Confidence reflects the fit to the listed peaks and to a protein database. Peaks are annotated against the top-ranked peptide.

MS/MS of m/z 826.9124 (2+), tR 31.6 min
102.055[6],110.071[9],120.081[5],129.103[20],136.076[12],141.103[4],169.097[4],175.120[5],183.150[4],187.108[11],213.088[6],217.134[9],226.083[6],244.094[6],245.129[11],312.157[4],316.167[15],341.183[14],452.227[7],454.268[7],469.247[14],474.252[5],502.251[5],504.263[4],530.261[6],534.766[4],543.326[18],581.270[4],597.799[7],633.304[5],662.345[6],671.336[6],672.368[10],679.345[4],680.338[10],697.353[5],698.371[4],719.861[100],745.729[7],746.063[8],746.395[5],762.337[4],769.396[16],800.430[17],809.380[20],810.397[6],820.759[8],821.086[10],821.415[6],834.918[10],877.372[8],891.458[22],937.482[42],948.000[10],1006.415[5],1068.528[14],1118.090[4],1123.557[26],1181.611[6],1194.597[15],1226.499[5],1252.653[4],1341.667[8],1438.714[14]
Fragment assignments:
175.12 → y1 +R
452.23 → y4 +YGG
581.27 → y5 +E
680.34 → y6 +V
809.38 → y7 +E
937.48 → y8 +K
469.25 → y8^2
1123.56 → y9 +W
1194.60 → y10 +A
597.80 → y10^2
1341.67 → y11 +F
671.34 → y11^2
1438.71 → y12 +P
719.86 → y12^2
769.40 → y13^2 +V
312.16 → b3 +DVP
530.26 → b5 +FA
187.11 → a2
217.13 → int. PF-28
245.13 → int. PF
316.17 → int. PFA
102.06 → immonium E
120.08 → immonium F
136.08 → immonium Y
What it could be:
* DVPFAWKEVEYGGR (confidence 0.99)
Chemical formula: C77H109N19O22
Theoretical neutral mass: 1651.7995 Da
Organism: Methanococcus maripaludis
Observed mass: 1651.810 Da
Further peaks fit a co-eluting peptide: ENPDKIIMVDAALMHQEPGTLR (3+), giving b2 244.09, y5 543.33, y6 672.37, b6 697.35, y7 800.43, y9 1068.53, y10 1181.61, y11 1252.65

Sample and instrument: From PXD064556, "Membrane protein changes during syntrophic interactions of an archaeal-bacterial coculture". Species in the dataset: Nitratidesulfovibrio vulgaris str. Hildenborough and Methanococcus maripaludis S2. Sample details: treatment: monoculture; material: whole cells; medium: CCMA medium, anaerobic, 37 °C; time: stationary phase. For digestion, trypsin was used. Mass spectrometer Orbitrap Exploris 480, fragmentation HCD.